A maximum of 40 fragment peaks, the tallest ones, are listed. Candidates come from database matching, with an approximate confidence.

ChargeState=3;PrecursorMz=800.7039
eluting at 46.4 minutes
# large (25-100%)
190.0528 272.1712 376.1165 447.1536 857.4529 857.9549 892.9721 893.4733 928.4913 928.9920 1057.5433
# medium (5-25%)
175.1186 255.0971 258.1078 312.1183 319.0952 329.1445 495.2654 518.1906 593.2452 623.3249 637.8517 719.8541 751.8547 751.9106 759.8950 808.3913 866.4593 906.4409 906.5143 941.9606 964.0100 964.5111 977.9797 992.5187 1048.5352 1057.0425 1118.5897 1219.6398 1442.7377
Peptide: [Acetyl]-M[Oxidation]EGAAAPVAGDRPDLGLGAPGS[Phospho]PR
Estimated probability: 99%
Calculated mass: 2399.0941 Da; Precursor error: -1.8 ppm; Bond coverage: 9 of 23; Protein: NUAK family SNF1-like kinase 1 (NUAK1, O60285); Location: 1-24; Protein's organism: Homo sapiens; Measured neutral mass: 2399.090 Da; Stretches of unproven order: P7-A19, P20-S22
Ion assignments:
175.1186	y(1)
272.1712	y(2)
593.2452	y(5)
906.4409	y(18)++
941.9606	y(19)++
190.0528	b(1)
319.0952	b(2)
376.1165	b(3)
447.1536	b(4)
518.1906	b(5)
495.2654	y(5)-H3PO4
623.3249	y(7)-H3PO4
906.5143	y(10)-H3PO4
1118.5897	y(12)-H3PO4
637.8517	y(13)-H3PO4++
857.4529	y(18)-H3PO4++
892.9721	y(19)-H3PO4++
928.4913	y(20)-H3PO4++
964.0100	y(21)-H3PO4++
992.5187	y(22)-H3PO4++
1057.0425	y(23)-H3PO4++
255.0971	b(2)-CH4SO
312.1183	b(3)-CH4SO
258.1078	EGA internal
329.1445	EGAA internal
857.9549	y(18)-H3PO4++ isotope
893.4733	y(19)-H3PO4++ isotope
928.9920	y(20)-H3PO4++ isotope
964.5111	y(21)-H3PO4++ isotope
1057.5433	y(23)-H3PO4++ isotope

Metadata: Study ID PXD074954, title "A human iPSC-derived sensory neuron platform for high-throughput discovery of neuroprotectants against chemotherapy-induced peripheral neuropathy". Sample from Homo sapiens. Sample conditions: run type: fraction series; extract: Fe-NTA phosphopeptide enrichment; fraction: 17. Cleaved with trypsin. Recorded with HCD fragmentation (instrument: Orbitrap Ascend).